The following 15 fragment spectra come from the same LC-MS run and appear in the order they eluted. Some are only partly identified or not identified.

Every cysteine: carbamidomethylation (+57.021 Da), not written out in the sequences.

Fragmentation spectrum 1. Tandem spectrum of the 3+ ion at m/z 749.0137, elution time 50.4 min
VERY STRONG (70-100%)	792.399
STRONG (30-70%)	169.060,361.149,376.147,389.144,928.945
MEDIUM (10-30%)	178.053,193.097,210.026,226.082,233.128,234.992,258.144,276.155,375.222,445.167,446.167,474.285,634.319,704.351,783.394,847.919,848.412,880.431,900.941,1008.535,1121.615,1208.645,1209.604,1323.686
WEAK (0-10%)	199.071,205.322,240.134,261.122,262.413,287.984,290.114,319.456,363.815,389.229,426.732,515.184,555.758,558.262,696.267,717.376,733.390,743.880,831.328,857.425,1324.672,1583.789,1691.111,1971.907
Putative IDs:
#1 AN(-17.03)GYGSEPYDSIKYNEVVEK (75%)
Explained peaks:
- 169.060: b2
- 226.082: b3
- 233.128: internal-PY-CO
- 258.144: y2-H2O
- 261.122: internal-PY
- 276.155: y2
- 361.149: a4
- 375.222: y3
- 376.147: internal-PYD
- 389.144: b4
- 446.167: b5
- 474.285: y4
- 515.184: b6-H2O
- 717.376: y6
- 743.880: y12++
- 783.394: y13-H2O++
- 792.399: y13++
- 847.919: y14-H2O++
- 848.412: y14-NH3++
- 880.431: y7
- 928.945: y16++
- 1008.535: y8
- 1121.615: y9
- 1208.645: y10
- 1323.686: y11
- 1583.789: y13

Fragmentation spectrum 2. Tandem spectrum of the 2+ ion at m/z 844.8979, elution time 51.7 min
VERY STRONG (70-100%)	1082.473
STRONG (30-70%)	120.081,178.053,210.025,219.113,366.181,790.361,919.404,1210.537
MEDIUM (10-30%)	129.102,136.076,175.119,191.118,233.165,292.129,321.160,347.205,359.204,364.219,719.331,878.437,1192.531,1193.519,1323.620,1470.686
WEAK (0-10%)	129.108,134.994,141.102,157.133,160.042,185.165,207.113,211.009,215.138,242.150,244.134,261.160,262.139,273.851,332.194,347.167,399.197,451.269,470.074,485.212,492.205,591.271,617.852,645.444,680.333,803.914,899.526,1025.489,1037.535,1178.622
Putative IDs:
#1 FAFIQYEAQEDATR (99%)
Calculated monoisotopic mass: 1687.7842 Da
Bonds covered: 10 of 13
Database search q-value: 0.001
Explained peaks:
- 120.081: imm. F
- 136.076: imm. Y
- 175.119: y1
- 191.118: a2
- 219.113: b2
- 233.165: internal-FI-CO
- 242.150: internal-IQ
- 261.160: internal-FI
- 292.129: internal-QY
- 332.194: internal-AFI
- 347.205: y3
- 366.181: b3
- 591.271: y5
- 719.331: y6
- 790.361: y7
- 919.404: y8
- 1082.473: y9
- 1192.531: y10-H2O
- 1193.519: y10-NH3
- 1210.537: y10
- 1323.620: y11
- 1470.686: y12

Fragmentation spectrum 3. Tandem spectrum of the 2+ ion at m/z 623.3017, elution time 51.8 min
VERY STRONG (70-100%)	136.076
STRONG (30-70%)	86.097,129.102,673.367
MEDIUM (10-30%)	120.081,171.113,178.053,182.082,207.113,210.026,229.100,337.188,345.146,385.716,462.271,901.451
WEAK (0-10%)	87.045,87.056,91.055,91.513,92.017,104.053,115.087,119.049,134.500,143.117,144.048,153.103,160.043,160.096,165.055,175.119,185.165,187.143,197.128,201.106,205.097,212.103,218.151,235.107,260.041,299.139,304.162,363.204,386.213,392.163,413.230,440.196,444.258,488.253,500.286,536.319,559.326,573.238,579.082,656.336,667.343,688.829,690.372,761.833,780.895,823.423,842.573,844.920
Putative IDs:
#1 SFKVPNPMYY (99%)
Calculated monoisotopic mass: 1244.5900 Da
Bonds covered: 8 of 9
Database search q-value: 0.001
Explained peaks:
- 87.056: imm. N
- 104.053: imm. M
- 120.081: imm. F
- 136.076: imm. Y
- 182.082: y1
- 197.128: internal-VP
- 201.106: internal-PM-CO
- 207.113: a2
- 212.103: internal-PN
- 229.100: internal-PM
- 235.107: b2
- 337.188: b6++
- 345.146: y2
- 363.204: b3
- 385.716: b7++
- 392.163: internal-PMY
- 440.196: internal-PNPM
- 444.258: b4-H2O
- 462.271: b4
- 559.326: b5
- 573.238: y4
- 656.336: b6-NH3
- 673.367: b6
- 901.451: b8

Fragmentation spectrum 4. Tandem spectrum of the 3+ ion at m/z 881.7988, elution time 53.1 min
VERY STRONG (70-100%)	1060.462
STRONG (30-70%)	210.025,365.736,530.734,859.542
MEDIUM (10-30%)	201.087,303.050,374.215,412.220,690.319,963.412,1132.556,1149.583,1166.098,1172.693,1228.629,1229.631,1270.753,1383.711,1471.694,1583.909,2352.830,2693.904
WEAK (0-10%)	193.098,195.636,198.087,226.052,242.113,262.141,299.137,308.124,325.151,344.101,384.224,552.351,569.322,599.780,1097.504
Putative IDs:
#1 EAIPIKVGGPPLPSGGLPGTDNSDQAR (60%)
Explained peaks:
- 201.087: b2
- 242.113: internal-PSG
- 299.137: internal-PSGG
- 374.215: y3
- 412.220: internal-PSGGL
- 530.734: y10++
- 552.351: internal-PIKVGG
- 690.319: y6
- 963.412: y9
- 1060.462: y10
- 1172.693: b12
- 1471.694: y15
- 1583.909: b17

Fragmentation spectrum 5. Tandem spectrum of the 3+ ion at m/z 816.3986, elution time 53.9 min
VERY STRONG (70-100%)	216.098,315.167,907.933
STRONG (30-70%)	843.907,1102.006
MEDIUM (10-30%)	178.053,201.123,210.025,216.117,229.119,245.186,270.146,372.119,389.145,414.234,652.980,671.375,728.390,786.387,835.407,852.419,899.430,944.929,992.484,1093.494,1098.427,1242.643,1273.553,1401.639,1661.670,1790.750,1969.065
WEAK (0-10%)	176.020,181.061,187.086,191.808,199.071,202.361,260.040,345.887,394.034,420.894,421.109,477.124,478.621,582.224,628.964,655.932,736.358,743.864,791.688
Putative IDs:
#1 SQVVKEGYTIHGNTGDQWSDLL (90%)
Calculated monoisotopic mass: 2446.1765 Da
Bonds covered: 10 of 21
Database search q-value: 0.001
Explained peaks:
- 199.071: b2-NH3
- 201.123: internal-DL-CO
- 216.098: b2
- 229.119: internal-DL
- 245.186: y2
- 315.167: b3
- 389.145: internal-WSD
- 414.234: b4
- 671.375: b6
- 728.390: b7
- 786.387: b15++
- 843.907: b16++
- 899.430: b17-NH3++
- 907.933: b17++
- 944.929: y17-NH3++
- 1093.494: b20-NH3++
- 1102.006: b20++
- 1242.643: b11

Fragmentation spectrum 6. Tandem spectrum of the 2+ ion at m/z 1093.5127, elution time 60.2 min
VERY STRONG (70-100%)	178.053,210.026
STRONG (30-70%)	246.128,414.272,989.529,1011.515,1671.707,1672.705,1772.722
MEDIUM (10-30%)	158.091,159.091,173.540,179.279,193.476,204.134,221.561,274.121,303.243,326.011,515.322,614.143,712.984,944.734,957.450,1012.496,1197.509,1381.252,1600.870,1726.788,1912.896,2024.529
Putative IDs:
#1 CIWGQGDGSTIPVYDTPIGK plus a sodium ion in place of a proton (+21.982 Da), site not determined (40%)
Explained peaks:
- 159.091: imm. W
- 204.134: y2
- 246.128: a2
- 274.121: b2
- 414.272: y4
- 515.322: y5
- 989.529: y9
- 1197.509: b11
- 1671.707: b15
- 1672.705: b15 iso1
- 1772.722: b16
- 1912.896: y18

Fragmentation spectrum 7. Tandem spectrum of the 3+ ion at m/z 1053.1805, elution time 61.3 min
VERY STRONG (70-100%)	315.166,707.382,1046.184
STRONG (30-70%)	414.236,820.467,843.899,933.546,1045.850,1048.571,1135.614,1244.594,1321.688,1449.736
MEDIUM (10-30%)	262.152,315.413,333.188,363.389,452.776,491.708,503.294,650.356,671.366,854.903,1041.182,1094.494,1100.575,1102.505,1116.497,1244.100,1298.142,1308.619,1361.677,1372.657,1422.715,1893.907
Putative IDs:
#1 SQVVKEGYTIHGNTGDQWSDLLGFAVASR + a sodium ion in place of a proton (+21.982 Da) (site open) (90%)
Explained peaks:
- 262.152: y2
- 315.166: b3
- 333.188: y3
- 414.236: b4
- 503.294: y5
- 650.356: y6
- 671.366: b6
- 707.382: y7
- 820.467: y8
- 854.903: b16++
- 933.546: y9
- 1048.571: y10
- 1135.614: y11
- 1244.100: y23++
- 1244.594: y23++ iso1
- 1308.619: y24++
- 1321.688: y12
- 1372.657: y25++
- 1449.736: y13

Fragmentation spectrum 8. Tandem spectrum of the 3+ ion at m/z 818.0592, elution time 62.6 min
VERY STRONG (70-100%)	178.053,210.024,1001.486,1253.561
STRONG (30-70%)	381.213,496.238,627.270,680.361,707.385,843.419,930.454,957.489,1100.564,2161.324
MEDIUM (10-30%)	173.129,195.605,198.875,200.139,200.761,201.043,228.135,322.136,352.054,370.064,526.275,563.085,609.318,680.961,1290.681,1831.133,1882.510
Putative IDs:
#1 INGGQFDKDYDVVASYAIDYAK (90%)
Calculated monoisotopic mass: 2451.1594 Da
Bonds covered: 10 of 21
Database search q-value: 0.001
Explained peaks:
- 200.139: a2
- 228.135: b2
- 322.136: internal-ASY
- 381.213: y3
- 496.238: y4
- 609.318: y5
- 627.270: b11++
- 680.361: y6
- 843.419: y7
- 930.454: y8
- 1001.486: y9
- 1100.564: y10
- 1253.561: b11

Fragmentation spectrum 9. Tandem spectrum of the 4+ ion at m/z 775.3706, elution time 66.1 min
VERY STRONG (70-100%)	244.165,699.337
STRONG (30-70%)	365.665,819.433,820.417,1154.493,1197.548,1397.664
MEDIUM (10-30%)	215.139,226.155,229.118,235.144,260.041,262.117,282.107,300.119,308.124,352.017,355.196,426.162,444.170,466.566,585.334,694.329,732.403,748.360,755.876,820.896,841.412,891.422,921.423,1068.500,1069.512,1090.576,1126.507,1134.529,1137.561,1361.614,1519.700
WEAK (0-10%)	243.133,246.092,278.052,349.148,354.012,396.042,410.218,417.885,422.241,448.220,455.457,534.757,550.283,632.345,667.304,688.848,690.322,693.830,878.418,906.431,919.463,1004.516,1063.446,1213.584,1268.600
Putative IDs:
#1 SGYFNEKLEEYVEIPSDSGISFNVQPK with a sodium ion in place of a proton (+21.982 Da); the site is not settled (40%)
Explained peaks:
- 215.139: internal-LE-CO
- 226.155: y2-H2O
- 229.118: internal-VE
- 243.133: internal-LE
- 244.165: y2
- 262.117: internal-FN
- 308.124: b3
- 349.148: internal-SFN
- 355.196: y3-NH3
- 410.218: y7++
- 448.220: internal-SFNV
- 534.757: b9++
- 585.334: y5
- 699.337: y13++
- 732.403: y6
- 755.876: y14++
- 819.433: y7
- 891.422: b15-NH3++
- 1068.500: b9
- 1069.512: b9 iso1
- 1197.548: b10
- 1213.584: y11
- 1397.664: y13

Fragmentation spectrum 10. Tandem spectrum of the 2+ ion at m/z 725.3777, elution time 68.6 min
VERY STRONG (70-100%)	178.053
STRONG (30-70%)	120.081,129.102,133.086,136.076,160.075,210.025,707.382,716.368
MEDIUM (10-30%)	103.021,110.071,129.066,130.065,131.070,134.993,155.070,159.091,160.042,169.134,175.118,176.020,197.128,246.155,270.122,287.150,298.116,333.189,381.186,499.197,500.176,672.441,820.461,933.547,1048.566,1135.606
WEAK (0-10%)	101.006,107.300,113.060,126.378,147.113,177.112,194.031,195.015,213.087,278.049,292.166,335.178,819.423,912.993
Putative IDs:
#1 QWSDLLGFAVASR (99%)
Calculated monoisotopic mass: 1448.7412 Da
Bonds covered: 7 of 12
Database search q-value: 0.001
Explained peaks:
- 120.081: imm. F
- 159.091: imm. W
- 175.118: y1
- 287.150: a2
- 298.116: b2-NH3
- 333.189: y3
- 499.197: b4-H2O
- 500.176: b4-NH3
- 707.382: y7
- 716.368: parent-H2O++
- 820.461: y8
- 933.547: y9
- 1048.566: y10
- 1135.606: y11

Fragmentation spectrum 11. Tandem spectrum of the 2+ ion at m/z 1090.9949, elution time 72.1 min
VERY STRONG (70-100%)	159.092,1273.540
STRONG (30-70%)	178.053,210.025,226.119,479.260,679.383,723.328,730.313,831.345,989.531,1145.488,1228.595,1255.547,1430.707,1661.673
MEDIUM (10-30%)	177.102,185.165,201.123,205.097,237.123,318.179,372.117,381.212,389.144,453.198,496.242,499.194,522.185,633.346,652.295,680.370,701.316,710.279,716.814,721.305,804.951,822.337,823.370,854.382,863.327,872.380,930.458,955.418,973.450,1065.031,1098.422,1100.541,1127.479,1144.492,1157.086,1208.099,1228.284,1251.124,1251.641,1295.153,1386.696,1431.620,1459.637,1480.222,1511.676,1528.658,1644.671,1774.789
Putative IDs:
#1 EGYTIHGNTGDQWSDLLGFA (90%)
Calculated monoisotopic mass: 2179.9811 Da
Bonds covered: 9 of 19
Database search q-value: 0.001
Explained peaks:
- 159.092: imm. W
- 237.123: y2
- 318.179: internal-LGF
- 389.144: internal-WSD
- 701.316: b6
- 721.305: b13-H2O++
- 730.313: b13++
- 822.337: b15-H2O++
- 831.345: b15++
- 854.382: b8-H2O
- 872.380: b8
- 955.418: b9-H2O
- 973.450: b9
- 1127.479: b11-H2O
- 1145.488: b11
- 1255.547: b12-H2O
- 1273.540: b12
- 1431.620: a13
- 1459.637: b13
- 1528.658: b14-H2O
- 1644.671: b15-NH3
- 1661.673: b15
- 1774.789: b16

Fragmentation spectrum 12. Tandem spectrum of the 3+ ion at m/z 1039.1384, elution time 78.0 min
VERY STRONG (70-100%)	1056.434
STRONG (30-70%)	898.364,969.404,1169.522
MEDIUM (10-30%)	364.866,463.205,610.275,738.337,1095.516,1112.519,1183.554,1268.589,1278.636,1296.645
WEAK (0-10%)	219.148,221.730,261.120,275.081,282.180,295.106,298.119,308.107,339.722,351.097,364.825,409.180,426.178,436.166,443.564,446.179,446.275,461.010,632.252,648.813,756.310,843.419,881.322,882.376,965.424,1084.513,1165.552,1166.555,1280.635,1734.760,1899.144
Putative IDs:
#1 EWQSSMLHIAIEGGCFVLSACQFCQR isolated at M+1 (90%)
Calculated monoisotopic mass: 3113.3980 Da
Bonds covered: 11 of 25
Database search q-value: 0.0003
Explained peaks:
- 275.081: internal-GGC
- 298.119: b2-H2O
- 308.107: internal-CF
- 426.178: b3-H2O
- 436.166: internal-CQF
- 446.179: y3-NH3
- 463.205: y3
- 610.275: y4
- 738.337: y5
- 898.364: y6
- 969.404: y7
- 1056.434: y8
- 1112.519: b9
- 1165.552: b10-H2O
- 1166.555: b10-H2O iso1
- 1169.522: y9
- 1183.554: b10
- 1268.589: y10
- 1278.636: b11-H2O
- 1296.645: b11

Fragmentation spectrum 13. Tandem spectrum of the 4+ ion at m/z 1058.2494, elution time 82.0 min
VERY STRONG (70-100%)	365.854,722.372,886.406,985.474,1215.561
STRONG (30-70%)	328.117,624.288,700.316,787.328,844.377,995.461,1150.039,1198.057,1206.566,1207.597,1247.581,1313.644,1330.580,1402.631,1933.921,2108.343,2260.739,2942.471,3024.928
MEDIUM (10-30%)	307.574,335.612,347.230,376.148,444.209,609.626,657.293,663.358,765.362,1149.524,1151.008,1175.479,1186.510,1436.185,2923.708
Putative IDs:
#1 VGGDGKDAWVFDIDETLLSNIEYYKAN(+0.98)GYGSEPYDSIK (90%)
Calculated monoisotopic mass: 4228.9641 Da
Bonds covered: 13 of 37
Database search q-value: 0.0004
Explained peaks:
- 347.230: y3
- 376.148: internal-PYD
- 444.209: internal-SNIE
- 624.288: b12++
- 700.316: b8
- 722.372: y6
- 765.362: y14++
- 844.377: b16-H2O++
- 886.406: b9
- 985.474: b10
- 995.461: y9
- 1150.039: y20++
- 1198.057: y21-NH3++
- 1206.566: y21++
- 1215.561: y11
- 1247.581: b12
- 1313.644: y23++
- 1330.580: y12

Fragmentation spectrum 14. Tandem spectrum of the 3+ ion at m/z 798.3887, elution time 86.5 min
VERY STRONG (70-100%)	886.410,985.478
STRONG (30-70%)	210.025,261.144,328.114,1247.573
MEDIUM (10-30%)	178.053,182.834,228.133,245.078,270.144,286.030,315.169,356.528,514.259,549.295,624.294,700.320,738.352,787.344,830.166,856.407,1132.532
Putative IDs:
#1 VGGDGKDAWVFDIDETLLSNIE (90%)
Calculated monoisotopic mass: 2392.1434 Da
Bonds covered: 8 of 21
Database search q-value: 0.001
Explained peaks:
- 228.133: internal-NI
- 245.078: internal-DE
- 261.144: y2
- 315.169: internal-KDA
- 514.259: b6
- 624.294: b12++
- 700.320: b8
- 738.352: b14++
- 886.410: b9
- 985.478: b10
- 1132.532: b11
- 1247.573: b12

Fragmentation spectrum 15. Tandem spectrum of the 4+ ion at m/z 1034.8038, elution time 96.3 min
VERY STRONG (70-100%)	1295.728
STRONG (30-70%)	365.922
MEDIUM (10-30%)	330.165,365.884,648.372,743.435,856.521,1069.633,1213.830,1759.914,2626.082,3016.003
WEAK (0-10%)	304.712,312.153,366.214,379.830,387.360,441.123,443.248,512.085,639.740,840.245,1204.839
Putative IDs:
#1 LSELLGIEVTKADDCIGPEVESLVASLPEGGVLLLENVR isolated at M+2 (60%)
Explained peaks:
- 312.153: b3-H2O
- 330.165: b3
- 443.248: b4
- 648.372: y12++
- 743.435: y6
- 856.521: y7
- 1069.633: y10
- 1295.728: y12

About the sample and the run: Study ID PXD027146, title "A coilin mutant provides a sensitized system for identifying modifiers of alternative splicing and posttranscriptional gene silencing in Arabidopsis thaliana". The sample was obtained from Arabidopsis thaliana. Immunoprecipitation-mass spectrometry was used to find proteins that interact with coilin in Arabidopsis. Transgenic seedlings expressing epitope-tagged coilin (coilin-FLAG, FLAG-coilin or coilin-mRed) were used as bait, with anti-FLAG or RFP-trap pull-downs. Sample details: strain: Col-0; material: seedlings; time: 2 weeks old. Proteins were subjected to digestion with trypsin. Note that the data were acquired on Q Exactive with HCD fragmentation.